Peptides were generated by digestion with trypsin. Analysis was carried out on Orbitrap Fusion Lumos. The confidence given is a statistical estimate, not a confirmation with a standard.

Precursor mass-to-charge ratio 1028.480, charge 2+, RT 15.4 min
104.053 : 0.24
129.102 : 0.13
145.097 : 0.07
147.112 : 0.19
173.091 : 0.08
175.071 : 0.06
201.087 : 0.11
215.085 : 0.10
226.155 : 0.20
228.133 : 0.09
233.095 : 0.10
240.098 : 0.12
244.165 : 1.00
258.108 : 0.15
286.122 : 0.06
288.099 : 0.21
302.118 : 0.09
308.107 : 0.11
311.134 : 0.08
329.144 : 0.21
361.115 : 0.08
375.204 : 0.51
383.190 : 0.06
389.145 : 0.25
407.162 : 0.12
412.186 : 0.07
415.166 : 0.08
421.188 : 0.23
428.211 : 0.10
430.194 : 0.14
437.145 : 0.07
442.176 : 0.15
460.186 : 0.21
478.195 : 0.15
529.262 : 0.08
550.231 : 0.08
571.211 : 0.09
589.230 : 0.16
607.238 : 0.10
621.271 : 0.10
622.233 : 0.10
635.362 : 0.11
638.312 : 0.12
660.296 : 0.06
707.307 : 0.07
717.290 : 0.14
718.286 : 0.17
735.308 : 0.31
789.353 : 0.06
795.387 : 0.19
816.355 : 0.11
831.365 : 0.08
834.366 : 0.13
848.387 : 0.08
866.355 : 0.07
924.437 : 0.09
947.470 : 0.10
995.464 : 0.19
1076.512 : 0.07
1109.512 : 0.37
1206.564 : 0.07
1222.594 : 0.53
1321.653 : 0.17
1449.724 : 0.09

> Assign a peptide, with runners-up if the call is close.
SSMTAEQVLNAEC[+57.0215]FLMPK
Estimated probability: 99%

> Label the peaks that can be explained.
y1 at 147.112 | y2 at 244.165 | y3 at 375.204 | y5 at 635.362 | y6 at 795.387 | y7 at 924.437 | y8 at 995.464 | y9 at 1109.512 | y10 at 1222.594 | y11 at 1321.653 | y12 at 1449.724 | b2 at 175.071 | b4 at 407.162 | b5 at 478.195 | b6 at 607.238 | b8 at 834.366 | y1-H2O at 129.102 | y2-H2O at 226.155 | b3-H2O at 288.099 | b4-H2O at 389.145 | b5-H2O at 460.186 | b6-H2O at 589.230 | b7-H2O at 717.290 | b8-H2O at 816.355 | TA-CO internal at 145.097 | TA internal at 173.091 | AE internal at 201.087 | MT-H2O internal at 215.085 | QV internal at 228.133 | MT internal at 233.095 | EQ-H2O internal at 240.098 | EQ internal at 258.108 | C[+57.0215]F internal at 308.107 | AEQ-H2O internal at 311.134 | AEQ internal at 329.144 | AEC[+57.0215] internal at 361.115 | C[+57.0215]FL internal at 421.188 | AEQV internal at 428.211 | TAEQ internal at 430.194 | EC[+57.0215]F internal at 437.145 | EC[+57.0215]FL internal at 550.231 | imm. M at 104.053

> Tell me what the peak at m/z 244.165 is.
m/z 244.165 is y2: the last 2 residues (PK), charge 1+.

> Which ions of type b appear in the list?
b2, b4, b5, b6 and b8.

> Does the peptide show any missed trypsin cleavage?
No site was missed.